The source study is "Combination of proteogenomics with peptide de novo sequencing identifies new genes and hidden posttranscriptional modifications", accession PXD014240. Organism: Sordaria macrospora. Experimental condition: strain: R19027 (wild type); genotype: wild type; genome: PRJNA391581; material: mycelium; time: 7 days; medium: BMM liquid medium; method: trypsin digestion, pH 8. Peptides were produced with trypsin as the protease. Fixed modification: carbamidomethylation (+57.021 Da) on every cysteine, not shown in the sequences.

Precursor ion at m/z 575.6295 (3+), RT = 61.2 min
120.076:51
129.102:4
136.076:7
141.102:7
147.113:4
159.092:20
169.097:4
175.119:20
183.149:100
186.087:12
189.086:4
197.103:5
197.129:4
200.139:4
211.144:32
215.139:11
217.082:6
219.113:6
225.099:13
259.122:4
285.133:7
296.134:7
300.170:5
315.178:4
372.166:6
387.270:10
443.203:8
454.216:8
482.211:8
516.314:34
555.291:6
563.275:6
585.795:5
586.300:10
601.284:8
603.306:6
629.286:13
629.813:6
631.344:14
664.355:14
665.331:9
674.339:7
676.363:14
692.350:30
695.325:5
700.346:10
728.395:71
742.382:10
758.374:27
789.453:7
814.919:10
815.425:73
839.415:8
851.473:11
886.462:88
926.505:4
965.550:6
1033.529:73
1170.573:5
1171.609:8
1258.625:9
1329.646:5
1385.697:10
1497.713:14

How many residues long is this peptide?
Number of residues: 15.

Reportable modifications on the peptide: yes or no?
No, none.

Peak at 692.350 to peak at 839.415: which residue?
Measured gap 147.065 versus residue mass 147.068: a match to phenylalanine (F).

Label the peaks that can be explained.
159.092 [imm. W]; 175.119 [y(1)+]; 183.149 [a(2)+]; 197.103 [internal SH-CO]; 211.144 [b(2)+]; 219.113 [internal FA]; 225.099 [internal SH]; 285.133 [internal HF]; 296.134 [internal ASH]; 300.170 [internal LW]; 372.166 [internal SHF]; 387.270 [y(3)+]; 443.203 [internal ASHF]; 482.211 [internal WASH]; 516.314 [y(4)+]; 555.291 [b(5)+]; 585.795 [y(10)++]; 631.344 [y(5)+]; 664.355 [a(6)+]; 674.339 [b(6)-H2O+]; 692.350 [b(6)+]; 728.395 [y(6)+]; 815.425 [y(7)+]; 839.415 [b(7)+]; 886.462 [y(8)+]; 1033.529 [y(9)+]; 1497.713 [y(13)-NH3+]

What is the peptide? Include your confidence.
PLWASHFASPDELVR (very strong)

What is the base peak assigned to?
m/z 183.149 is due to a(2)+, that is, the first 2 residues (PL), charge 1+, minus CO.

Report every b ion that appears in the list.
b2, b5, b6 and b7.